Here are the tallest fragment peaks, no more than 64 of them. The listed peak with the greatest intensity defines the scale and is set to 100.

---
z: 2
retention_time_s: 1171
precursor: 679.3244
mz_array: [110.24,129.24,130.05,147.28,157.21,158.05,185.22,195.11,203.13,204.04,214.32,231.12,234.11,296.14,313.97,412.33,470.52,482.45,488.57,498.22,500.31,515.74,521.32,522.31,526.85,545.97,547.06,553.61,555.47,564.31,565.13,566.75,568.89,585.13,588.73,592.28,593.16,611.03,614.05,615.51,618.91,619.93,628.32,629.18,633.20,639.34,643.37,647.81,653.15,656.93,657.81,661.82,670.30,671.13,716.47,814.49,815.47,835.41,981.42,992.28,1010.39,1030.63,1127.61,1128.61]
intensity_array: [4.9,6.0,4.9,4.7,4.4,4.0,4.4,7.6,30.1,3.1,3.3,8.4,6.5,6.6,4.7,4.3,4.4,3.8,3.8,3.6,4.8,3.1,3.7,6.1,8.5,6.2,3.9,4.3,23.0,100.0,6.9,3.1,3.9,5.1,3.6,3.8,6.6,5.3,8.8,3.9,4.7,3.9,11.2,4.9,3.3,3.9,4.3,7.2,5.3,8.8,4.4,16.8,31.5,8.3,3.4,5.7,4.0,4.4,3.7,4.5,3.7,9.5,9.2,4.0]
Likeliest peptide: MVPSESVTDQHK
Confidence: 99%
Alternatives: -
Mods: none
Chemical formula: C56H92N16O21S
Theoretical neutral mass: 1356.6344 Da
Intensity explained: 53%
Cleavages seen: 7 of 11
Observed mass: 1356.634 Da
What each peak is: 110.24 (H immonium); 129.24 (y(1)-H2O); 147.28 (y(1)); 203.13 (a(2)); 231.12 (b(2)); 412.33 (y(3)); 515.74 (y(9) 2+); 555.47 (y(10)-H2O 2+); 564.31 (y(10) 2+); 614.05 (y(11) 2+); 628.32 (y(5)); 629.18 (y(5) isotope); 670.30 (precursor-H2O 2+); 814.49 (y(7)); 1030.63 (y(9)); 1127.61 (y(10)); 1128.61 (y(10) isotope)

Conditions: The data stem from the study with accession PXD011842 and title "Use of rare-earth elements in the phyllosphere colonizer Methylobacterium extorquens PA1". Derived from Methylorubrum extorquens PA1. Conditions of this sample: strain: PA1; material: bacterial cells. Peptides were produced with trypsin as the protease. Fragmentation by HCD; spectra measured on Orbitrap Fusion. Fragment tolerance: 0.5 m/z.